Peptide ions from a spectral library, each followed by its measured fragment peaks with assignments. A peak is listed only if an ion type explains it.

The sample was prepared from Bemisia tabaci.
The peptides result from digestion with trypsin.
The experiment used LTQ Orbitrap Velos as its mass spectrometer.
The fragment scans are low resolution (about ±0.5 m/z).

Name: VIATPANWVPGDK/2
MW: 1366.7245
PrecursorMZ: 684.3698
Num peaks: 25
213.1 5 b2
416.4 100 y4
417.4 12 y4+i
492.5 25 y9^2
515.3 9 y5
542.9 17 y10^2
569.5 13 y11-18^2
578.4 9 y11^2
650.4 4 b7-17
675.5 87 precursor-18^2
701.4 3 y6
835.4 2 b8-18
853.4 5 b8
886.5 4 y8
934.4 23 b9-18
935.4 29 b9-17
936.4 6 b9-17+i
952.4 56 b9
953.5 21 b9+i
983.4 92 y9
984.4 38 y9+i
1084.4 16 y10
1085.5 8 y10+i
1155.4 31 y11
1156.4 20 y11+i
Estimated probability: 99%